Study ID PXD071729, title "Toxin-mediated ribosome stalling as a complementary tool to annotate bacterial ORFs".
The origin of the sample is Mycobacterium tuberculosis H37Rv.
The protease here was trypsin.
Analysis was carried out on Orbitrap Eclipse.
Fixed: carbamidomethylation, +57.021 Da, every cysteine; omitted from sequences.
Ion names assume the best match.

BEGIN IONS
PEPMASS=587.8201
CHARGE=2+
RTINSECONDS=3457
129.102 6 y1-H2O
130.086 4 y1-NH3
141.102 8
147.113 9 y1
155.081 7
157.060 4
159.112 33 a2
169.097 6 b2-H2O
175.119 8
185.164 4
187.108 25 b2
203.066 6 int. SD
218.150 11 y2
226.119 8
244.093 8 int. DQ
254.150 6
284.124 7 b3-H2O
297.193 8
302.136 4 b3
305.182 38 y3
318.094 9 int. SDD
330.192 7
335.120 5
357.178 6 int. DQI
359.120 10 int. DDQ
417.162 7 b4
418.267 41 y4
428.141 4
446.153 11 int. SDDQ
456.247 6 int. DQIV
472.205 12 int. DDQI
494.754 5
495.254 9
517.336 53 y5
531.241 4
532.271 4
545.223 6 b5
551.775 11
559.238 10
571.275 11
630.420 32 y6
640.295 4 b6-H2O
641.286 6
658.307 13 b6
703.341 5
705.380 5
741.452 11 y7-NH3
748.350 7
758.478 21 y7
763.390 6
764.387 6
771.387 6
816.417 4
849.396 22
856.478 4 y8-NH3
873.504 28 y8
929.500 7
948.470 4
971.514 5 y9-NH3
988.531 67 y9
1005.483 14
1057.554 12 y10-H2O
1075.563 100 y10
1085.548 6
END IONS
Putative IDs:
- VSDDQIVLSAK | very high
Modified residues: none
Precursor mass error: +1.3 ppm
Organism: Mycobacterium tuberculosis
Measured neutral mass: 1173.626 Da